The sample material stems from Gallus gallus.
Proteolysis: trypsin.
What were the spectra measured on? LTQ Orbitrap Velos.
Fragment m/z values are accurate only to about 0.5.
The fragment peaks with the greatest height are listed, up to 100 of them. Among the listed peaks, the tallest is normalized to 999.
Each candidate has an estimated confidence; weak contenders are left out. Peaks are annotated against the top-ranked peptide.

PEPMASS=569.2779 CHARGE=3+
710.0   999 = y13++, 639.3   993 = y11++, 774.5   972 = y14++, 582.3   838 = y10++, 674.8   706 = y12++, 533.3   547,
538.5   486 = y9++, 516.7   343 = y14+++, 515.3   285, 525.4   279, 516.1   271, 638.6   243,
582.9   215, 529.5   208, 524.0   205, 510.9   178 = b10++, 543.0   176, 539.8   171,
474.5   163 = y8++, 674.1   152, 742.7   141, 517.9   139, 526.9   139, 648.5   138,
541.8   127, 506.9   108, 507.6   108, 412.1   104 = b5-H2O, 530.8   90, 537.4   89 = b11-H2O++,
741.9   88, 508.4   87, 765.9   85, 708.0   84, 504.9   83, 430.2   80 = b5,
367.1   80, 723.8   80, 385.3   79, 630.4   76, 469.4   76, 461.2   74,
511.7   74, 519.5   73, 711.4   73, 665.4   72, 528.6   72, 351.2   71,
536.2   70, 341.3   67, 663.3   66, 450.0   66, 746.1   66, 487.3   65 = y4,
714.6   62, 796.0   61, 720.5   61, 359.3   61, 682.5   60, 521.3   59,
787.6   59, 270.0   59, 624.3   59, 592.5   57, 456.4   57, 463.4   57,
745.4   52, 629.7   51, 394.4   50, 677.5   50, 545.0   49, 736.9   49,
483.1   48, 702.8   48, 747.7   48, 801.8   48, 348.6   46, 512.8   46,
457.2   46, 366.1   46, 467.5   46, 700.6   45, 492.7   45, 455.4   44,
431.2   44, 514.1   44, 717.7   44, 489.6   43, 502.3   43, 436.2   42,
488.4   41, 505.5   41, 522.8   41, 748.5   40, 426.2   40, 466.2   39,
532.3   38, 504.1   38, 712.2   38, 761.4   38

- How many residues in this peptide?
  16 residues in total.

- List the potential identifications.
    GTEAALSEC(+57.02)TAKPWGK: 0.99

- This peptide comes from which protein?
  Soluble scavenger receptor cysteine-rich domain-containing protein SSC5D (CD163L, A0A8V0XR98), residues 224 to 239 (other genes whose proteins hold it: 1).